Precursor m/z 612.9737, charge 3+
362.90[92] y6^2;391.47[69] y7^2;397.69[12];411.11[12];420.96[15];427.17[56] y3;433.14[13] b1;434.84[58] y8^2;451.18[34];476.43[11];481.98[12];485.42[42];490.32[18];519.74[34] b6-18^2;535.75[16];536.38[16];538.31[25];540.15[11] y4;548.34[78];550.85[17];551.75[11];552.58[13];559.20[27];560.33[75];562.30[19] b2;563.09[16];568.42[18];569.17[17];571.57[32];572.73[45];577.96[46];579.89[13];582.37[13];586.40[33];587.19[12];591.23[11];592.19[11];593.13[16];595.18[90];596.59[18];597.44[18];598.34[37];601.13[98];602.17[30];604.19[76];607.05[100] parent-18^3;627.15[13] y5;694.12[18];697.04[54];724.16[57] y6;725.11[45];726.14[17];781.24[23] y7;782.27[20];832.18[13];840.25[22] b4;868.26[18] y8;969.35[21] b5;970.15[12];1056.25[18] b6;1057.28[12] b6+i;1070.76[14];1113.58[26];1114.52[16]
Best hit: [+304.2071]-QEYDESGPSIVH[+15.9949]R (fair); else [+304.2071]-QEYDESGP[+15.9949]SIVHR (speculative)
Precursor neutral mass: 1835.899 Da

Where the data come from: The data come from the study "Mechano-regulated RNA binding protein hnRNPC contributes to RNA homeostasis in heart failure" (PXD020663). Organism: Homo sapiens. The study asks how extracellular matrix remodelling in heart failure changes the RNA-binding protein hnRNPC, its localisation to the sarcomeric Z-disk, and alternative splicing. The proteomics part uses hnRNPC immunoprecipitation and TMT-labelled quantitative proteomics. The proteins underwent trypsin digestion. The spectra come from Orbitrap Fusion Lumos, and fragmentation was by CID. MS2 resolution: low (0.5 m/z tolerance).